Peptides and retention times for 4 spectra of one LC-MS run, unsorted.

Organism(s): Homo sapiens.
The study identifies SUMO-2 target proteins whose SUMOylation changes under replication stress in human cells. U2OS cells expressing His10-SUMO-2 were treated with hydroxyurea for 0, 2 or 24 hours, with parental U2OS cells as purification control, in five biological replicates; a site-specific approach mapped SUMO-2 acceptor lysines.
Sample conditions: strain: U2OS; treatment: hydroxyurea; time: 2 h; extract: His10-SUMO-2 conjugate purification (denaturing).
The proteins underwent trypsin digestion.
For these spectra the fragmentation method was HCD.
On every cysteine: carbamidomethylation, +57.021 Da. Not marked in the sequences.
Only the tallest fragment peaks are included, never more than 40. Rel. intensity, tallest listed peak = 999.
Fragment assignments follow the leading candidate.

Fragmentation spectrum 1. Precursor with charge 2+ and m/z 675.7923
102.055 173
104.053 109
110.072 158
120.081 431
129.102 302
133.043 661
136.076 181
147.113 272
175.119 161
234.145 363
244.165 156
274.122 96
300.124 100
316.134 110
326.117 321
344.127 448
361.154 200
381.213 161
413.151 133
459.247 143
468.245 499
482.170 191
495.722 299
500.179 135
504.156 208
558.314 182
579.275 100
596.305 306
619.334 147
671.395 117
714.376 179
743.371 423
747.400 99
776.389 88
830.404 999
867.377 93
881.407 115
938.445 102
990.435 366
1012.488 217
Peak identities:
147.113: y1
234.145: y2
381.213: y3
468.245: y4
596.305: y5
743.371: y6
830.404: y7
990.435: y8
495.722: y8++
361.154: b3
129.102: y1-H2O
579.275: y5-NH3
133.043: a1
274.122: internal LC
120.081: Imm-F
Peptide: CSLCSFQSFSK (prob. 99%)
Eluted at 85.4 min

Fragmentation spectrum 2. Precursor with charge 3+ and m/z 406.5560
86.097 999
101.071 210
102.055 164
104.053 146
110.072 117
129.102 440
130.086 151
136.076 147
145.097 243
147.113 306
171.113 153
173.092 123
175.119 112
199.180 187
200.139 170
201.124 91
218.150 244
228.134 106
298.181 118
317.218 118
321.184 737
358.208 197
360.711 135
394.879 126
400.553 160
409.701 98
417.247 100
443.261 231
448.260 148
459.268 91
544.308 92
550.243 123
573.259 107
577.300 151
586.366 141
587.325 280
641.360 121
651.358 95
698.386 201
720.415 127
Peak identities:
147.113: y1
218.150: y2
317.218: y3
448.260: y4
577.300: y5
443.261: b4
641.360: b6
321.184: b6++
129.102: y1-H2O
130.086: y1-NH3
200.139: y2-H2O
201.124: y2-NH3
400.553: prec-H2O+++
101.071: Imm-Q
102.055: Imm-E
104.053: Imm-M
Peptide: KQVSPTEMVAK (prob. 99%)
Eluted at 23.1 min

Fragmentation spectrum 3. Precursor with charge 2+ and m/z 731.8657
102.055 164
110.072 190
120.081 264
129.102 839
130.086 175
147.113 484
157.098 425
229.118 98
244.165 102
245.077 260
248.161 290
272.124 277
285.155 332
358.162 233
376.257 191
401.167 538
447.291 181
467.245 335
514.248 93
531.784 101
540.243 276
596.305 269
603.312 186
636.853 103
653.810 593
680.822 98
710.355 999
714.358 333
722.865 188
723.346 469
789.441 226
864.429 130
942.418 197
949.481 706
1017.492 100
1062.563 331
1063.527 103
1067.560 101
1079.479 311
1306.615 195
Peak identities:
147.113: y1
376.257: y3
447.291: y4
789.441: y7
949.481: y8
1062.563: y9
531.784: y9++
596.305: y10++
1306.615: y11
653.810: y11++
157.098: b1
272.124: b2
401.167: b3
514.248: b4
130.086: y1-NH3
129.102: a1
722.865: prec-H2O++
723.346: prec-NH3++
229.118: internal DI
245.077: internal DE
358.162: internal DEL
102.055: Imm-E
Peptide: [+43.0058]-LDELCNDIATKK (prob. 98%)
Eluted at 75.0 min

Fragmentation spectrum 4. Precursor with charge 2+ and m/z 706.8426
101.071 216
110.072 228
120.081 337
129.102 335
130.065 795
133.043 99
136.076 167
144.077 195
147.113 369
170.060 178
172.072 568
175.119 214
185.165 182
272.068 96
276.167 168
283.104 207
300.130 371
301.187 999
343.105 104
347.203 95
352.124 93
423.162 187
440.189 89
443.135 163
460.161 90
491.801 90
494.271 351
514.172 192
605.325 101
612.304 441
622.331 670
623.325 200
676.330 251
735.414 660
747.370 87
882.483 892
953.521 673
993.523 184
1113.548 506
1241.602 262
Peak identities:
175.119: y1
276.167: y2
347.203: y3
494.271: y4
622.331: y5
735.414: y6
882.483: y7
953.521: y8
1113.548: y9
1241.602: y10
172.072: b1
300.130: b2
460.161: b3
612.304: y10-H2O++
283.104: b2-NH3
443.135: b3-NH3
514.172: b4-NH3
144.077: a1
101.071: Imm-Q
120.081: Imm-F
133.043: Imm-C(cam)
Peptide: [+43.0058]-QQCAFIQFATR (prob. 99%)
Eluted at 88.7 min